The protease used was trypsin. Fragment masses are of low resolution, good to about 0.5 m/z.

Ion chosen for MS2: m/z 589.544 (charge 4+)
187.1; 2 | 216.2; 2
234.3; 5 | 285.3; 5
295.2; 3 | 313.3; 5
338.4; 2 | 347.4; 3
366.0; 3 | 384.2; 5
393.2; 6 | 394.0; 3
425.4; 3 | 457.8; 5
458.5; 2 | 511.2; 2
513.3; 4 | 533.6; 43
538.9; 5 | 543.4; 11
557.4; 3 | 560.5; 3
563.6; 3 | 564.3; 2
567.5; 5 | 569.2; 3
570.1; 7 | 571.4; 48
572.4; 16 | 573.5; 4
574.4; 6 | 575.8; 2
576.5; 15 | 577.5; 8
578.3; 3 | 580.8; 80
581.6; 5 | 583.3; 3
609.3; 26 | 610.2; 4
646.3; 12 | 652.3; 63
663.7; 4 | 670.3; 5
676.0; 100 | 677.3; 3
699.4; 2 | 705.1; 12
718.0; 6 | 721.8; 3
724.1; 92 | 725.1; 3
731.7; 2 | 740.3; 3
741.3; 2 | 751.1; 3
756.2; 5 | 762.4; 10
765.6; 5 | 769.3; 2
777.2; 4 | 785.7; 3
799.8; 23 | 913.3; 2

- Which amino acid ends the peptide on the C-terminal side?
  The residue is arginine (R).

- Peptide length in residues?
  Number of residues: 21.

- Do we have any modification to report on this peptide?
  Nope.

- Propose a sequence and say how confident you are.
  ADGSAENLPTLTRDEPEQQKR (99%)

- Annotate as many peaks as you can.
  799.8 y(13)(2+)
533.6 y(13)(3+)
571.4 y(14)(3+)
609.3 y(15)(3+)
652.3 y(16)(3+)
676.0 y(17)(3+)
705.1 y(18)(3+)
724.1 y(19)(3+)
762.4 y(20)(3+)
187.1 b(2)

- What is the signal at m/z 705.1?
  m/z: 705.1 | Ion: y(18)(3+) | Description: the last 18 residues (SAENLPTLTRDEPEQQKR), charge 3+

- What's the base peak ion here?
  The identity of the m/z 676.0 peak is y(17)(3+): the last 17 residues (AENLPTLTRDEPEQQKR), charge 3+.

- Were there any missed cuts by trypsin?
  2 missed, following R13 and K20.